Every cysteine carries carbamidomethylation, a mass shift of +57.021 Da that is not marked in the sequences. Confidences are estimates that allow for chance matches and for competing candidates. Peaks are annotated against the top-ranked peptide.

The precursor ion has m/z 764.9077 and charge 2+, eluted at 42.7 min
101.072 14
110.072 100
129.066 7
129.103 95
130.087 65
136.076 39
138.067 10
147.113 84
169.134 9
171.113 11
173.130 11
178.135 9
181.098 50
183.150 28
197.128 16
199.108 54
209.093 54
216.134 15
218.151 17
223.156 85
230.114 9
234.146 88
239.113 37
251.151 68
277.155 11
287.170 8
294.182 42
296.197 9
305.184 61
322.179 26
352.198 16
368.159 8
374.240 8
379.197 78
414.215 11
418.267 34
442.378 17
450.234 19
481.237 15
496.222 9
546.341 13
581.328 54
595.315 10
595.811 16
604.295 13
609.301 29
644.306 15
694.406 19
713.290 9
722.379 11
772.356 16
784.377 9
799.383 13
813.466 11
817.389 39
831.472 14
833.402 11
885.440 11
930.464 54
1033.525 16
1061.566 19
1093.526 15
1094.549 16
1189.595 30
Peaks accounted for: 147.113 -> y1 +K, 234.146 -> y2 +S, 305.184 -> y3 +A, 418.267 -> y4 +L, 581.328 -> y5 +Y, 831.472 -> y7 +HL, 1061.566 -> y9 +ET, 595.315 -> y11(2+) +GA, 129.103 -> y1-H2O, 130.087 -> y1-NH3, 216.134 -> y2-H2O, 287.170 -> y3-H2O, 813.466 -> y7-H2O, 209.093 -> b2-H2O, 322.179 -> b3-H2O, 379.197 -> b4-H2O, 450.234 -> b5-H2O, 817.389 -> b8-H2O, 930.464 -> b9-H2O, 1093.526 -> b10-H2O, 199.108 -> a2, 101.072 -> int(GA-CO), 129.066 -> int(GA), 171.113 -> int(LG), 223.156 -> int(HL-CO), 239.113 -> int(TH), 251.151 -> int(HL), 277.155 -> int(LY), 352.198 -> int(THL), 368.159 -> int(ETH), 414.215 -> int(HLY), 110.072 -> H immonium, 136.076 -> Y immonium
Possible peptides:
1. EPLGAETHLYLASK: 99%
Modifications: none; Formula: C69H109N17O22; Cleavages seen: 8 of 13; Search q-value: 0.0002; Observed mass: 1527.801 Da

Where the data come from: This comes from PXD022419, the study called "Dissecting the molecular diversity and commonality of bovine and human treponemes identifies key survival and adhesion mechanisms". Recorded for this sample: material: cell pellet. Digestion protease: trypsin. MS used: Q Exactive.